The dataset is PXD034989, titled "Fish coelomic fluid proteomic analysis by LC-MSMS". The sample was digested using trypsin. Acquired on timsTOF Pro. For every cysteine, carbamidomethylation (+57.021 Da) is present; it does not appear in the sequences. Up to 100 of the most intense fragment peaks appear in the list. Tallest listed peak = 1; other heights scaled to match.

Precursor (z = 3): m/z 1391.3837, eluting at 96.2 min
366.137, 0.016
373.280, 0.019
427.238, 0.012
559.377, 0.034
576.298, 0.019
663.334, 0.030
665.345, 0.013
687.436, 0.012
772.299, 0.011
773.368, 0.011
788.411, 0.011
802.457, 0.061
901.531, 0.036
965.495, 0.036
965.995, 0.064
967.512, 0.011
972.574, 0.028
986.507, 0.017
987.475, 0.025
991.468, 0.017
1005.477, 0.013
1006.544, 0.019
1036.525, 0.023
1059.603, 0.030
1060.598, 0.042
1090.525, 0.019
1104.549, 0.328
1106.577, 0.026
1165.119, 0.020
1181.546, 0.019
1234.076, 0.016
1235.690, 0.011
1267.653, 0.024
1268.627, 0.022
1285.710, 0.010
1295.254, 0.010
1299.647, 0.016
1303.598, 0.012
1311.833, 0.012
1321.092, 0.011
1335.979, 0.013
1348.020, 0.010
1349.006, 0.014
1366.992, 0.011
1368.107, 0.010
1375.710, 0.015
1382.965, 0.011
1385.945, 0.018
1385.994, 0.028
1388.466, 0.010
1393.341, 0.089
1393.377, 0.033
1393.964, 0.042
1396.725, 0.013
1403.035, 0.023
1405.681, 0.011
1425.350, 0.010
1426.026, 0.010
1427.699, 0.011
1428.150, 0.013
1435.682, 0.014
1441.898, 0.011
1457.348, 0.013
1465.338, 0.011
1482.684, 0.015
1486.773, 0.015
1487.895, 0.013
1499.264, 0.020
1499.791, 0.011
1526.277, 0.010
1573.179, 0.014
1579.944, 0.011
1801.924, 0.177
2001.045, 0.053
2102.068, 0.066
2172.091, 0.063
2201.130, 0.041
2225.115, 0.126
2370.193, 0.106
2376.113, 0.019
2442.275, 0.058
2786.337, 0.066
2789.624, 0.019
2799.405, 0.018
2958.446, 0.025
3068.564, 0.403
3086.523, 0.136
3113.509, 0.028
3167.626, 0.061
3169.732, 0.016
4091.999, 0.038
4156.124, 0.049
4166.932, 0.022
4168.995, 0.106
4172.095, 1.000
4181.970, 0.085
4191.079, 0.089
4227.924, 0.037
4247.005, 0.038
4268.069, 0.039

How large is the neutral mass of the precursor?
It comes to 4171.129 Da, via (m/z − 1.00728) × 3.

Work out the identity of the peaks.
y_3 +LIK 373.280
y_5 +SV 559.377
y_6 +Q 687.436
y_7 +D 802.457
y_8 +V 901.531
y_9 +A 972.574
y_10 +S 1059.603
y_13 +CGV 1375.710
y_15^2 +SL 788.411
y_17 +PE 1801.924
y_18^2 +Q 965.495
y_20 +TA 2102.068
y_21 +V 2201.130
y_23 +LQ 2442.275
y_29 3068.564
y_30 +V 3167.626
b_5 576.298
b_6 +S 663.334
b_10 1005.477
b_11 +V 1104.549
b_21 2172.091
b_30 3113.509
y_29-NH3^2 1526.277
b_10-H2O 987.475
b_22-H2O 2225.115
p 4172.095
y_18^2 13C 965.995

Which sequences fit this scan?
VSLEFSPSSAVPGEETILQVTAQPESLCGVSAVDQSVLIK
P(correct): 99%

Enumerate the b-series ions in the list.
b5, b6, b10, b11, b21 and b30.